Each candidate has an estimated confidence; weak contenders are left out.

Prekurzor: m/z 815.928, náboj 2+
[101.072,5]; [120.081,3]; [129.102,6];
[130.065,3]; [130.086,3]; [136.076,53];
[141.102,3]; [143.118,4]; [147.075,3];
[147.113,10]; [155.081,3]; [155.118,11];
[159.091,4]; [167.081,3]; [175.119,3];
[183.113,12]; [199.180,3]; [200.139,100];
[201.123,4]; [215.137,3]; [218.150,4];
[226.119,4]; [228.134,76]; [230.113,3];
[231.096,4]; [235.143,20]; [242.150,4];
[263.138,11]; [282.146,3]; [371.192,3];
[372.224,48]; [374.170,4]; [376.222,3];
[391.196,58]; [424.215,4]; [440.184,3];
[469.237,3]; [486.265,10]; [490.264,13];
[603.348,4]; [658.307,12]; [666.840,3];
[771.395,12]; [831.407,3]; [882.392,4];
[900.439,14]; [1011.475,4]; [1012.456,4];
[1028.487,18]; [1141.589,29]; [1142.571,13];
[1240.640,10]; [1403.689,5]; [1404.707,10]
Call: NIYVLQELD[Carbamidomethyl]NPGAK
Reliability: strong, 90%
Runners-up: none in contention
Modifications: carbamidomethylation on D9
Elemental formula: C72H115N19O24
Calculated monoisotopic mass: 1629.8362 Da
Taxon: Homo sapiens
Measured neutral mass: 1629.841 Da
Residues the ladder does not order: N1-I2, P11-G12
What each peak is:
147.113	y1
218.150	y2
372.224	y4
486.265	y5
658.307	y6
771.395	y7
900.439	y8
1028.487	y9
1141.589	y10
1240.640	y11
1403.689	y12
228.134	b2
391.196	b3
490.264	b4
603.348	b5
129.102	y1-18
130.086	y1-17
201.123	y2-17
469.237	y5-17
1011.475	y9-17
374.170	b3-17
200.139	a2
155.081	internal PG
226.119	internal PGA
235.143	internal YV-28
242.150	internal LQ
263.138	internal YV
371.192	internal LQE
376.222	internal IYV
101.072	imm(Q)
136.076	imm(Y)

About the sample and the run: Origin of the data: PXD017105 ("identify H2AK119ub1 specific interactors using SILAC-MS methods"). The biological material was derived from Homo sapiens. The study seeks nuclear proteins that bind specifically to nucleosomes carrying H2A lysine 119 monoubiquitination. Immobilised unmodified H2A or H2AK119ub1 mononucleosomes were incubated with SILAC light or heavy 293T nuclear extracts, and the pull-downs were combined and analysed in forward and label-swapped reverse experiments, each in duplicate. The sample: strain: HEK293T; material: nuclear extract pull-down; extract: mononucleosome pull-down, in-gel digest; bait: H2AK119ub1 mononucleosome and unmodified H2A mononucleosome mixed. The digesting enzyme was trypsin. Fragmentation: HCD; instrument: Q Exactive.